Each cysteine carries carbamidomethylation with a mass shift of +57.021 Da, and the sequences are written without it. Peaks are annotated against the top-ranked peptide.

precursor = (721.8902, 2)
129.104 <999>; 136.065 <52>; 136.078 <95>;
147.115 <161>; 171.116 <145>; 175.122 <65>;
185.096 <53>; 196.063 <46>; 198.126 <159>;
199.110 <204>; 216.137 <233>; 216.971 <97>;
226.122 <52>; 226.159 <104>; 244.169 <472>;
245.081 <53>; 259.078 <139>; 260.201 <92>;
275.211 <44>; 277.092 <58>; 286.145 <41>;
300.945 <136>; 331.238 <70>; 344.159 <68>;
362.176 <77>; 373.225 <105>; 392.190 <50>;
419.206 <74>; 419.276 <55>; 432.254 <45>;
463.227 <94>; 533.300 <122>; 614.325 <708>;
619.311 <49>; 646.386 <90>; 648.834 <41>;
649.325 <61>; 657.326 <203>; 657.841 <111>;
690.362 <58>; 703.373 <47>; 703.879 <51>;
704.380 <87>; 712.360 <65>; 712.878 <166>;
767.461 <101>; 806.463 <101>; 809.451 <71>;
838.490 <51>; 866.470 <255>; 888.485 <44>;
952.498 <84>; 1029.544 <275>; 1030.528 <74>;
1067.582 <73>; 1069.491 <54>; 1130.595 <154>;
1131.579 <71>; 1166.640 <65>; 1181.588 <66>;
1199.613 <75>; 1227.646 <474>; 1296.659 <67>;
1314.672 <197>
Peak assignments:
y1-H2O 129.104
y11²⁺ 614.325
y11 1227.646
y2 244.169
y9 1029.544
y8 866.470
b2 216.137
b2-NH3 199.110
y12 1314.672
p-H2O²⁺ 712.878
y1 147.115
b2-H2O 198.126
y10 1130.595
y5 533.300
y12²⁺ 657.841
y2-H2O 226.159
imm(Y) 136.078
y6 646.386
internal-PTY 362.176
b11 1199.613
y7 809.451
b12 1296.659
b11-H2O 1181.588
y12-NH3²⁺ 649.325
internal-SP 185.096
y4 432.254
internal-SPT 286.145
b12²⁺ 648.834
Suggested sequence: KSPTYGYITSTPK
Reliability: 0.99
PTMs: none
Chemical formula: C66H103N15O21
Error: +14.2 ppm
Intensity explained: 67%
Backbone bonds with an ion: 11 of 12
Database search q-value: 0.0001
Measured neutral mass: 1441.766 Da
Order taken from the database: S10-T11

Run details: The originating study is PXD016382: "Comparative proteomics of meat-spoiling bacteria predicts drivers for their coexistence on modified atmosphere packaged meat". Sample details: material: bacterial cells; medium: meat simulation medium; time: exponential growth phase. Digestion of the proteins employed trypsin. Data were collected with HCD fragmentation on Q Exactive HF-X.